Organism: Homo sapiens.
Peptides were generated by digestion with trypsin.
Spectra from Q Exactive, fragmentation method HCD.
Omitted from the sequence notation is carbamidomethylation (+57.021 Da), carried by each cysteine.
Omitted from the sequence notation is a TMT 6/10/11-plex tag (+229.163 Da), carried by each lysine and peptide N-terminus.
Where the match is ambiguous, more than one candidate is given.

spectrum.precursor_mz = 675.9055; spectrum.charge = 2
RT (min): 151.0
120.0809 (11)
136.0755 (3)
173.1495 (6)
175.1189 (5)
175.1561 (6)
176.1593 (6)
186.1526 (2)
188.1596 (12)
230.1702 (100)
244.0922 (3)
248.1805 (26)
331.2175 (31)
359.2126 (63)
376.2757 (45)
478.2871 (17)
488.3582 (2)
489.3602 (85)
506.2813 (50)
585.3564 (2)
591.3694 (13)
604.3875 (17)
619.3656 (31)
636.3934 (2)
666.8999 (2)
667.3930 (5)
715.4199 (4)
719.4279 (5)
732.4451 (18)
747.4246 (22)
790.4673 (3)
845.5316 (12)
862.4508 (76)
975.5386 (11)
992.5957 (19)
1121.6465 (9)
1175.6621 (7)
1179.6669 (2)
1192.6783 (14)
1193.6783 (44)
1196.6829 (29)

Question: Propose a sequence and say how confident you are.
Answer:
1. EFLQDLK, near certain

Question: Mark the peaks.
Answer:
* 120.0809 = Imm-F
* 230.1702 = whole tag
* 244.0922 = int QD
* 331.2175 = a1
* 359.2126 = b1
* 376.2757 = y1
* 478.2871 = a2
* 489.3602 = y2
* 506.2813 = b2
* 591.3694 = a3
* 604.3875 = y3
* 619.3656 = b3
* 666.8999 = p-H2O^2+
* 667.3930 = p-NH3^2+
* 715.4199 = y4-NH3
* 719.4279 = a4
* 732.4451 = y4
* 747.4246 = b4
* 845.5316 = y5
* 862.4508 = b5
* 975.5386 = b6
* 992.5957 = y6

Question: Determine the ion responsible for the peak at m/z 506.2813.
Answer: The peak at m/z 506.2813 is the ion b2, which here means the first 2 residues (EF), charge 1+.

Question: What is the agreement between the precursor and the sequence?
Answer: Calculated m/z: 675.9053; error: +0.3 ppm.

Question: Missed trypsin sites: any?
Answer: It has none.

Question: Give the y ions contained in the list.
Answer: y1, y2, y3, y4, y5 and y6.